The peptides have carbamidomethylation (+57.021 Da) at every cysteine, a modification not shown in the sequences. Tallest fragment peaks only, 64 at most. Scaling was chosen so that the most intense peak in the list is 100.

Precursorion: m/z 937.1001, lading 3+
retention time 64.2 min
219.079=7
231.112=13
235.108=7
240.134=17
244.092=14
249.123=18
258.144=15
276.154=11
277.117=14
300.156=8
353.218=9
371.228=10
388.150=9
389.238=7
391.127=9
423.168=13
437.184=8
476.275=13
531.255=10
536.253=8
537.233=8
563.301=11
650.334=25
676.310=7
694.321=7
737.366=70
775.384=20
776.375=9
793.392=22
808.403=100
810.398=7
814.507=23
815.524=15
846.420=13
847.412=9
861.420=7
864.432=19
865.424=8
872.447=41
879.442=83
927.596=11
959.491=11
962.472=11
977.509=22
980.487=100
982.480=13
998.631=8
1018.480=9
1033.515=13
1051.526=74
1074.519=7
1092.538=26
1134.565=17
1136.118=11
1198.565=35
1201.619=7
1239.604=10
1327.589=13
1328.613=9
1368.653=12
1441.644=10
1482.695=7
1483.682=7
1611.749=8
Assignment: EKLCYVALDFENEM[+15.9949]ATAASSSSLEK (firm, 99%)
Modified residues: oxidation on M14
Molecular formula: C119H189N29O45S2
Theoretical neutral mass: 2808.2834 Da
Intensity explained: 80%
Residues the ladder does not order: E1-K2, E24-K25
Ion assignments:
  980.487 y10
  808.403 y8
  879.442 y9
  1051.526 y11
  737.366 y7
  1198.565 y12
  1092.538 b9
  650.334 y6
  793.392 b6
  977.509 b8
  775.384 b6-H2O
  864.432 b7
  249.123 internal FE-CO
  240.134 b2-H2O
  1134.565 y12-CH4SO
  258.144 b2
  277.117 internal FE
  244.092 internal EN
  1033.515 y11-H2O
  476.275 y4
  846.420 b7-H2O
  1327.589 y13
  423.168 internal CYV
  1368.653 b11
  563.301 y5
  959.491 b8-H2O
  962.472 y10-H2O
  276.154 y2
  371.228 b3
  1239.604 b10
  531.255 b4
  1441.644 y14
  391.127 internal NEM[+15.9949]
  353.218 b3-H2O
  300.156 internal ALD
  536.253 internal LCYV
  437.184 internal LCY
  1074.519 b9-H2O
  861.420 y9-H2O
  389.238 y3
  219.079 internal M[+15.9949]A
  694.321 b5
  1482.695 b12
  676.310 b5-H2O

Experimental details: Sample species: Mus musculus. Digestion protease: trypsin. Instrument: Q Exactive HF, HCD.